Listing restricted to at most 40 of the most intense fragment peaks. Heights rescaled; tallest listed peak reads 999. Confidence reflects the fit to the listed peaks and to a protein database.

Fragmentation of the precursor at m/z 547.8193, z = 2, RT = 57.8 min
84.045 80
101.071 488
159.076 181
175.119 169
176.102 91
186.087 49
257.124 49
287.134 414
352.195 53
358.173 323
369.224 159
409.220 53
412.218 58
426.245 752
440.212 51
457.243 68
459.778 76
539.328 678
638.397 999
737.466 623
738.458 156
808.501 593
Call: TGQAVVIGPPR
Estimated probability: 0.99
Alternatives: n/a
PTMs: none
Intensity explained: 94%
Backbone bonds with an ion: 8 of 10
Order not shown by the fragments: T1-G2
Assigned peaks:
Q-NH3 immonium: 84.045
Q immonium: 101.071
b2: 159.076
y1: 175.119
int(GQ): 186.087
int(GQA): 257.124
b3: 287.134
y3-NH3: 352.195
b4: 358.173
y3: 369.224
y4-NH3: 409.220
y4: 426.245
b5-NH3: 440.212
b5: 457.243
y5: 539.328
y6: 638.397
y7: 737.466
y8: 808.501

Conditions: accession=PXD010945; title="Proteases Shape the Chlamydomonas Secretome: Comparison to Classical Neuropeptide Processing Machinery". Sample: Chlamydomonas reinhardtii. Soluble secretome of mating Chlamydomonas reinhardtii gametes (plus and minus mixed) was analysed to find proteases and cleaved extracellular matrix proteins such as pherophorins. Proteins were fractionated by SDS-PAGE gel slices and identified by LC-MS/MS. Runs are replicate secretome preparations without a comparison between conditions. Recorded for this sample: material: soluble secretome of mating gametes; extract: SDS-PAGE gel slice, tryptic digest. Protein cleavage by trypsin. Instrument = Orbitrap Fusion.